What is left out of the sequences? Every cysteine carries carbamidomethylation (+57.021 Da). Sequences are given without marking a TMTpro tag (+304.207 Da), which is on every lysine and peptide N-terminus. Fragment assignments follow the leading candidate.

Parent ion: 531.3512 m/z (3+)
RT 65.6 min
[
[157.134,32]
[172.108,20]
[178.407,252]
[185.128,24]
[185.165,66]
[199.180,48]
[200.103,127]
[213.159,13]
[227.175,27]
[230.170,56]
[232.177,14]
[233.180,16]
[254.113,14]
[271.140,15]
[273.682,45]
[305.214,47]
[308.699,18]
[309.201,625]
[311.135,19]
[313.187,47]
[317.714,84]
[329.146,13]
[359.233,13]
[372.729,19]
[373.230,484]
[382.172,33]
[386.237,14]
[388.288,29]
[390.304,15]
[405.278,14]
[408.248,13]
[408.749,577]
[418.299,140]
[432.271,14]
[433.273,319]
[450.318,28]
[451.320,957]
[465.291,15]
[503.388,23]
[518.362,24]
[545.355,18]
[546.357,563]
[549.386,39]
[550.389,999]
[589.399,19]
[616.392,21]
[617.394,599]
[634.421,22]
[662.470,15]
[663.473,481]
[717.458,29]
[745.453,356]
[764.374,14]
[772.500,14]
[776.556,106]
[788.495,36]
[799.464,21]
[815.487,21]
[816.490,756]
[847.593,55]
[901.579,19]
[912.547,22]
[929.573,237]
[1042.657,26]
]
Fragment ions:
y1: 451.320
y2: 550.389
y3: 663.473
y4: 776.556
y5: 847.593
b1: 433.273
b2: 546.357
b3: 617.394
b4: 745.453
b5: 816.490
b6: 929.573
b7: 1042.657
b5-17: 799.464
b6-17: 912.547
a1: 405.278
a2: 518.362
a3: 589.399
a4: 717.458
a5: 788.495
a6: 901.579
LA-28 internal: 157.134
AQ-28 internal: 172.108
LA internal: 185.128
LV-28 internal: 185.165
LL-28 internal: 199.180
AQ internal: 200.103
LV internal: 213.159
LL internal: 227.175
AQA internal: 271.140
LAQ internal: 313.187
intact tag: 305.214
Plausible peptides:
* QLAQALLVK (confidence 0.99)
Modified residues: only the fixed ones | Cleavages seen: 8 of 8 | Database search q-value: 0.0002 | Protein match: Trinucleotide repeat-containing gene 6C protein (TNRC6C, Q9HCJ0) | Organism: Homo sapiens | Order not fixed by the main ion series: none

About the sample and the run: Sample species: Homo sapiens. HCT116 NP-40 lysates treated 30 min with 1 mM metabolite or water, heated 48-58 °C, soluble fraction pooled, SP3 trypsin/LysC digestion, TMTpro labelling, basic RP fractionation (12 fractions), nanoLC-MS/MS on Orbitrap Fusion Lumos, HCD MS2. The sample: strain: HCT116; material: cell lysate; extract: soluble fraction after 48-58 °C heat gradient; multiplexed treatments: water control, O-acetyl-ADP-ribose, ADP-ribose, nicotinamide, NAD, AMP (1 mM each). Peptides were produced with trypsin as the protease. Fragmentation by HCD; spectra measured on Orbitrap Fusion Lumos.